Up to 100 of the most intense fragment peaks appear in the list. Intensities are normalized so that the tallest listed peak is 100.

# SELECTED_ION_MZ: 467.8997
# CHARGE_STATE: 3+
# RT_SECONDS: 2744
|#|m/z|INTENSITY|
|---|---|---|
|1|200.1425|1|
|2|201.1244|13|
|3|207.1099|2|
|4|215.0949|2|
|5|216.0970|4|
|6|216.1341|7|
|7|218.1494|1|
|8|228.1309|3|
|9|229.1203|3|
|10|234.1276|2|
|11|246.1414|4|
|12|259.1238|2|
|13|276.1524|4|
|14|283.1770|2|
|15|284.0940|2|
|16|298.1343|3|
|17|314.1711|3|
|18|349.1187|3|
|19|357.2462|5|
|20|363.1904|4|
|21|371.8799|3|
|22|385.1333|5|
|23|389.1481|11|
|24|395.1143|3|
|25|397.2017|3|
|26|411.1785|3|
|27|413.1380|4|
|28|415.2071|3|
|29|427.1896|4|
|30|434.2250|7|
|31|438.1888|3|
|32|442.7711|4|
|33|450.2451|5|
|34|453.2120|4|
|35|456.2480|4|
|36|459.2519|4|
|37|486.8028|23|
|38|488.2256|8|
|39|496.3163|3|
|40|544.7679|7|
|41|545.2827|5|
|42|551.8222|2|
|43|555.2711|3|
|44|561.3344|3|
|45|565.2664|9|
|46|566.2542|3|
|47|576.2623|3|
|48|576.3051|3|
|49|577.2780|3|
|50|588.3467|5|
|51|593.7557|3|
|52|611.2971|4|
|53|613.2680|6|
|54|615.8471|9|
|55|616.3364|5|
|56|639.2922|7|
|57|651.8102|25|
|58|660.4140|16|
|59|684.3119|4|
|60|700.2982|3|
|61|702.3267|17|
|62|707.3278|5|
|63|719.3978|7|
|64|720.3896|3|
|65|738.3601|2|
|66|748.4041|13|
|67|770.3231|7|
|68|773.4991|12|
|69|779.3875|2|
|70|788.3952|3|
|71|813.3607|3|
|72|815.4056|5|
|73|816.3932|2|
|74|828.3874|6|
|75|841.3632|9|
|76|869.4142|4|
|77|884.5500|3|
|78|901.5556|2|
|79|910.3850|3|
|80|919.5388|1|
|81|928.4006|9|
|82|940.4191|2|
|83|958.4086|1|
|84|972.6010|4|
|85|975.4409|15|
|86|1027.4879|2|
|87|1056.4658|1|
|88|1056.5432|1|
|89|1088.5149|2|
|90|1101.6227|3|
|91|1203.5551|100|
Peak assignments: 276.1524: y2 +KE, 363.1904: y3 +S, 434.2250: y4 +A, 565.2664: y5 +M, 702.3267: y6 +H, 815.4056: y7 +L, 975.4409: y8 +C(cam), 488.2256: y8^2+, 1088.5149: y9 +L, 544.7679: y9^2+, 1203.5551: y10 +D, 651.8102: y11^2+ +V, 314.1711: b3 +VVD, 259.1238: y2-NH3, 684.3119: y6-H2O, 958.4086: y8-NH3, 593.7557: y10-NH3^2+, 389.1481: internal-DLC(cam), 411.1785: internal-C(cam)LH
Top candidate: VVDLC(cam)LHMASKE
Confidence: 99%
Runners-up: none close
PTMs: carbamidomethylation on C5; Theoretical neutral mass: 1400.6792 Da; Precursor mass error: -1.4 ppm; Share of listed intensity explained: 41%; Measured neutral mass: 1400.677 Da

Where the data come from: The biological material was derived from Oncorhynchus mykiss. Sample conditions: material: posterior intestinal mucosa; treatment: Yersinia ruckeri biotype 2 (A7959-11) bath exposure; time: 3 days post exposure; extract: FASP tryptic digest. Protease used: trypsin. The mass spectrometer was TripleTOF 5600.